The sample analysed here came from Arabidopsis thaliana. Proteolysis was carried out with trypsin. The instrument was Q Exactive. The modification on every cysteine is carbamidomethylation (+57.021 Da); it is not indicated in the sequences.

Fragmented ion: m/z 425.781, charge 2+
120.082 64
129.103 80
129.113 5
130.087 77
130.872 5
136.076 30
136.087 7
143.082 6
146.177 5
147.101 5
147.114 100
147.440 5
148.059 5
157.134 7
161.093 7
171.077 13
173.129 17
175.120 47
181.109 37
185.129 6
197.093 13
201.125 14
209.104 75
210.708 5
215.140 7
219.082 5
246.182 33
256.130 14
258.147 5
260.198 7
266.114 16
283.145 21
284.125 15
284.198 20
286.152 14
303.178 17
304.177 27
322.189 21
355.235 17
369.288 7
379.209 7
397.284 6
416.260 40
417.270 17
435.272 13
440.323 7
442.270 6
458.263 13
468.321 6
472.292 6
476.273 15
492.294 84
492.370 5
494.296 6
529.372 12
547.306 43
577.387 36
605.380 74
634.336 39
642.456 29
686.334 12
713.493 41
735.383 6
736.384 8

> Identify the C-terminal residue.
Lysine, K.

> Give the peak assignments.
y1 +K 147.114
y2 +V 246.182
y5 +LGL 529.372
y6 +L 642.456
y7 +A 713.493
b2 +HA 209.104
b3 +L 322.189
b4 +L 435.272
b5 +G 492.294
b6 +L 605.380
y1-H2O 129.103
y1-NH3 130.087
b3-H2O 304.177
a2 181.109
a6 577.387
p-NH3(2+) 417.270
int AL-CO 157.134
int AL 185.129
int LLG 284.198
int ALLG 355.235
int LLGL 397.284

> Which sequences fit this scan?
HALLGLVK [99%]

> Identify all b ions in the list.
b2, b3, b4, b5 and b6.

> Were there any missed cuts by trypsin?
Missed sites: 0.